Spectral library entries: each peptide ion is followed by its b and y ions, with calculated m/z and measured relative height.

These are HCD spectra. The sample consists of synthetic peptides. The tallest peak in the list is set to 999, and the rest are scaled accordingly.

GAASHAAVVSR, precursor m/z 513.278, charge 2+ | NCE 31
129.066 100 (b2)
175.119 90 (y1)
200.103 130 (b3)
248.119 20 (b6++)
262.151 70 (y2)
287.135 90 (b4)
361.219 160 (y3)
370.214 769 (y7++)
413.730 639 (y8++)
424.194 290 (b5)
449.249 559 (y9++)
460.288 170 (y4)
484.767 120 (y10++)
495.231 240 (b6)
531.325 679 (y5)
566.268 100 (b7)
602.362 999 (y6)
665.337 100 (b8)
739.421 450 (y7)
764.405 60 (b9)
826.453 250 (y8)
897.490 60 (y9)

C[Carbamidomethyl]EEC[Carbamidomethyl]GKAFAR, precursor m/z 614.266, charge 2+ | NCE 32
175.119 330 (y1)
246.156 220 (y2)
290.081 759 (b2)
393.224 270 (y3)
405.208 240 (y7++)
419.123 430 (b3)
464.262 500 (y4)
469.729 430 (y8++)
534.251 280 (y9++)
592.357 160 (y5)
649.378 789 (y6)
809.409 859 (y7)
835.307 70 (b7)
938.451 999 (y8)
982.376 70 (b8)

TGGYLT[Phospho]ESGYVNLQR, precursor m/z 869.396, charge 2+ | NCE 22
175.119 240 (y1)
303.178 210 (y2)
379.161 130 (b4)
416.262 130 (y3)
492.245 230 (b5)
530.305 529 (y4)
629.373 460 (y5)
790.361 100 (y13++)
792.436 120 (y6)
802.302 190 (b7)
849.458 639 (y7)
889.334 110 (b8)
936.490 999 (y8)
1065.532 210 (y9)
1109.419 120 (b10)
1208.487 230 (b11)
1246.546 320 (y10)
1359.630 120 (y11)

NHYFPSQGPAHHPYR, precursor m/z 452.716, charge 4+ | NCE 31
175.119 310 (y1)
218.121 70 (y3++)
252.109 410 (b2)
286.651 150 (y4++)
293.152 70 (y7+++)
312.160 40 (y8+++)
330.150 20 (b5++)
338.182 80 (y2)
355.180 220 (y5++)
390.699 40 (y6++)
415.172 689 (b3)
435.235 889 (y3)
439.225 240 (y7++)
467.736 739 (y8++)
531.765 60 (y9++)
562.241 999 (b4)
572.294 549 (y4)
575.281 200 (y10++)
709.353 170 (y5)
746.326 30 (b6)
780.390 80 (y6)
934.464 30 (y8)

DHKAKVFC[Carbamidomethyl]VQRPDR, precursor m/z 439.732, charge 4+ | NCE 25
175.119 102 (y1)
253.093 461 (b2)
290.664 154 (b5++)
340.198 230 (b6++)
359.847 102 (y8+++)
381.188 26 (b3)
385.717 77 (y6++)
387.199 77 (y3)
392.870 77 (y9+++)
413.732 154 (b7++)
452.225 51 (b4)
459.247 205 (y11+++)
465.732 435 (y7++)
489.594 26 (b12+++)
501.945 999 (y12+++)
527.937 51 (b13+++)
539.267 819 (y8++)
547.632 51 (y13+++)
580.320 77 (b5)
588.801 359 (y9++)
652.848 51 (y10++)
688.367 51 (y11++)

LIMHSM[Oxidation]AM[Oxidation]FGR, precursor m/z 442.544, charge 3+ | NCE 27
175.119 110 (y1)
227.175 200 (b2)
232.140 90 (y2)
379.209 400 (y3)
400.693 40 (b7++)
484.707 519 (y8++)
526.244 110 (y4)
550.228 999 (y9++)
597.281 130 (y5)
606.770 639 (y10++)
744.317 70 (y6)
800.379 50 (b7)
831.349 440 (y7)
968.408 80 (y8)